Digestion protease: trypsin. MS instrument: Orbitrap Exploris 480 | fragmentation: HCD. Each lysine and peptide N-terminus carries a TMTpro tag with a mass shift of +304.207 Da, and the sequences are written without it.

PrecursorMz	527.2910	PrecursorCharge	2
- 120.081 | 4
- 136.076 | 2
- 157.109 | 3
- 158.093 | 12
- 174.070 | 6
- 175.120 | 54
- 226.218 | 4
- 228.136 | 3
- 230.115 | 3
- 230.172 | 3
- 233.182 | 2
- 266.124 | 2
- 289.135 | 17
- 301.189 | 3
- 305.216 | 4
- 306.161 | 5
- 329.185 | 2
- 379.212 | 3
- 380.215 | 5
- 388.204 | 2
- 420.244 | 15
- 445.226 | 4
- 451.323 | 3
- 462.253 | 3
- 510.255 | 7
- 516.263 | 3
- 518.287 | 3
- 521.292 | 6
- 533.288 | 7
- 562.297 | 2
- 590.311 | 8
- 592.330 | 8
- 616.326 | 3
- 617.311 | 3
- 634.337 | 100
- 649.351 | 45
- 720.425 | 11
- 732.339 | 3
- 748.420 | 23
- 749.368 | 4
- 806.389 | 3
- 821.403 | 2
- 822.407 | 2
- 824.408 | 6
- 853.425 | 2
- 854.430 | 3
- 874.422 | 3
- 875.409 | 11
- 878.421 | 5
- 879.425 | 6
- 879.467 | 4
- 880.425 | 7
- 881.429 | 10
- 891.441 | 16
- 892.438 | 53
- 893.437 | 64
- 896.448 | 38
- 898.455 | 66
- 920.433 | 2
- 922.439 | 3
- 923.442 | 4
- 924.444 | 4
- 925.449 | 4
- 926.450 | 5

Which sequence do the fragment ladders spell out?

Precursor m/z = 527.2910, charge = 2+, neutral mass = 1052.567 Da.

y ladder (C-terminus first), start = water + proton (19.018):
y1 175.120: +156.102 = R
y2 306.161: +131.041 = M
y ion 462.253: +156.092 = maybe R, or G + V; order not shown
y ion 533.288: +71.035 = A
y ion 634.337: +101.049 = T
MH+ - last y ion: 419.24 = D with the terminal +304.21

The b series goes from the N-terminus, and its starting value is a proton (1.007):
b1 420.244: +419.237 = D with the terminal +304.21
b2 521.292: +101.048 = T
b3 592.330: +71.038 = A
b4 649.351: +57.021 = G
b5 748.420: +99.069 = V
b6 879.467: +131.047 = M
From the last b ion up to MH+ less water: 156.10 = R

Spectrum assigned to DTAGVMR (calc. 1052.561 Da).

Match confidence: 0.99
Interpreted peaks: 634.34 y6, 175.12 y1, 649.35 b4, 748.42 b5, 289.14 y2-NH3, 420.24 b1, 158.09 y1-NH3, 720.43 a5, 592.33 b3, 533.29 y5, 521.29 b2, 306.16 y2, 445.23 y4-NH3, 305.22 whole tag, 879.47 b6, 462.25 y4, 617.31 y6-NH3, 230.12 int. TAG, 157.11 y1-H2O, 516.26 y5-NH3, 518.29 parent-H2O++, 228.14 int. AGV, 616.33 y6-H2O, 388.20 y3-NH3, 329.19 int. TAGV